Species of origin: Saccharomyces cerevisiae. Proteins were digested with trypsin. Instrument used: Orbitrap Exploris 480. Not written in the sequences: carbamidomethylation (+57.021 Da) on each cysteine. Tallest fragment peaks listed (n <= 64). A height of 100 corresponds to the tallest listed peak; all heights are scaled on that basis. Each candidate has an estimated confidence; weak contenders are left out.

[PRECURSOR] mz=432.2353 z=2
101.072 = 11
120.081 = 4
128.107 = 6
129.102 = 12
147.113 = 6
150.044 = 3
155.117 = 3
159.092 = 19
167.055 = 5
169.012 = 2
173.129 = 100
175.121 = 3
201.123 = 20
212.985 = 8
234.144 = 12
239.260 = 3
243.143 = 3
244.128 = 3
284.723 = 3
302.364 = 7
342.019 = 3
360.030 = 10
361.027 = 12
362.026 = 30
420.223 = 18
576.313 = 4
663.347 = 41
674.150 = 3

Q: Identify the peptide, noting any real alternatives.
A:
* TVSGVWSK - very strong, 99%

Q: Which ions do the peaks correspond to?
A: 129.10 -> y1-H2O, 147.11 -> y1, 159.09 -> immonium W, 173.13 -> a2, 201.12 -> b2, 234.14 -> y2, 244.13 -> VSG internal, 420.22 -> y3, 576.31 -> y5, 663.35 -> y6

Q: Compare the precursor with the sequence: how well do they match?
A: The mass error is +1.4 ppm, as the calculated m/z is 432.2347.